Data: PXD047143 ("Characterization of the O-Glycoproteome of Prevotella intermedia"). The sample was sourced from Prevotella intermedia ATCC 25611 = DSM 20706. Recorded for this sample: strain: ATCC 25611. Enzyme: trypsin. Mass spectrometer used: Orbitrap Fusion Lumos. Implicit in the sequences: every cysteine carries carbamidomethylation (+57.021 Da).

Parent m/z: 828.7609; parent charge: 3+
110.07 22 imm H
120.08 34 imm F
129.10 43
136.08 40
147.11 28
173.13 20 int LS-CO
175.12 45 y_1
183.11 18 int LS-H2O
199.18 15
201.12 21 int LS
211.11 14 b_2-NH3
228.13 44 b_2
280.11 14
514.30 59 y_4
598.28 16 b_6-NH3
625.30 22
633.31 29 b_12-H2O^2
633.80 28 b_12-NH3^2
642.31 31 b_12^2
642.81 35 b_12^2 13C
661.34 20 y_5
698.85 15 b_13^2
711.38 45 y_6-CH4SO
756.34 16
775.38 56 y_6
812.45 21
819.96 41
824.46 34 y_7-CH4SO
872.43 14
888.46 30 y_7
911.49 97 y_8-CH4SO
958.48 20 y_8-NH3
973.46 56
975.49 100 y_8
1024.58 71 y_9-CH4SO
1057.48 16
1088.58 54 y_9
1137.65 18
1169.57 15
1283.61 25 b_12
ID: INTQGTQHFANALLSLNM(+15.99)PLER (confidence 0.90)
PTMs: oxidation on M18
Chemical formula: C107H174N32O34S
Intensity explained: 73%
Bonds covered: 9 of 21
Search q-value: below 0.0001